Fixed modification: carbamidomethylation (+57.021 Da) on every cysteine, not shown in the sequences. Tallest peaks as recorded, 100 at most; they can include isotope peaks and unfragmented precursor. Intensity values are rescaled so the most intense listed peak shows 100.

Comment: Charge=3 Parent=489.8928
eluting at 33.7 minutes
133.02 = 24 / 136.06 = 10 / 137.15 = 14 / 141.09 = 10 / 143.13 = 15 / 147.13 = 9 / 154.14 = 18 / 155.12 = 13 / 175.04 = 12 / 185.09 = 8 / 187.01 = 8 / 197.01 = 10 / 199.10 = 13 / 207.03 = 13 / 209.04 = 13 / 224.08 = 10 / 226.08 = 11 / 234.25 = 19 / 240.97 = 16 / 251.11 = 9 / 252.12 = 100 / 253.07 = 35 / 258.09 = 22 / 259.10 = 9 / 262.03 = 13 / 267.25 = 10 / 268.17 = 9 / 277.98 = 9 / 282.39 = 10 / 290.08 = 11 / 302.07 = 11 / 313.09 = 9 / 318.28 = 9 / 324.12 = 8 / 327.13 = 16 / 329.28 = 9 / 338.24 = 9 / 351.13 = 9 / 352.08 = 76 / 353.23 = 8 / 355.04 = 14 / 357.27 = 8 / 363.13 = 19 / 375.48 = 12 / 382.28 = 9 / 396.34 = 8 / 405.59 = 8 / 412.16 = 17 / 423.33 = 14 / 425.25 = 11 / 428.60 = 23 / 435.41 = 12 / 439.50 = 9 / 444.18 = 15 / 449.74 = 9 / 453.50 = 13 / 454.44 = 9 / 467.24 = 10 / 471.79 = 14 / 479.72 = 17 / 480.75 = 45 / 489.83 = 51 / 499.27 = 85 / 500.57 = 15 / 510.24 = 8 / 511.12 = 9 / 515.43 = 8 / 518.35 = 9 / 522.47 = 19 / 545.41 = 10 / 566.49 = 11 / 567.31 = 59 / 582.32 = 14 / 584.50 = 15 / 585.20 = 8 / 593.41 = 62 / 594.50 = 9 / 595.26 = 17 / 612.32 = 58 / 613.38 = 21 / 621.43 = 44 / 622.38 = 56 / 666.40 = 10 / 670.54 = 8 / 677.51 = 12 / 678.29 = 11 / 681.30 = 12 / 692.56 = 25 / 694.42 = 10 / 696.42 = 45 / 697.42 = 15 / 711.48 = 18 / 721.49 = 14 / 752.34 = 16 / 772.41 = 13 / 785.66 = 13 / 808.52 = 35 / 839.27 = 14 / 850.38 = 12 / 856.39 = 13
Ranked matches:
1. DHVFLCEGEEPK(+8.01) - confident, 99%
Chemical formula: C57[13C]6H94N14[15N]2O22S
Calculated monoisotopic mass: 1466.6591 Da
Error: -1.7 ppm
Share of listed intensity explained: 30%
Bonds covered: 8 of 11
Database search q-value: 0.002
Source protein: Jupiter microtubule associated homolog 2 (JPT2, Q9H910)
Residues: 113-124
Order taken from the database: D1-V3
Explained peaks: y1-H2O = 137.15, y1 = 155.12, y2 = 252.12, a3 = 324.12, b3 = 352.08, b3 isotope = 353.23, b8^2+ = 479.72, b4 = 499.27, y4 = 510.24, y5 = 567.31, b5 = 612.32, b5 isotope = 613.38, y6 = 696.42, y6 isotope = 697.42, b6 = 772.41, y7 = 856.39

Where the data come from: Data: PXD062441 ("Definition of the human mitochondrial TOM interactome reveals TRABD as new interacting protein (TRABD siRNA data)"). In terms of species, the sample is from Homo sapiens. The sample: strain: HEK293 Flp-In T-REx; material: whole cell lysate; medium: SILAC DMEM high glucose with 10% dialyzed FBS; time: 72 h after siRNA transfection; silac mix: TRABD siRNA versus non-targeting siRNA. The digest was prepared with trypsin. Instrument: Orbitrap Ascend, HCD. The fragment scans are low resolution (about ±0.5 m/z).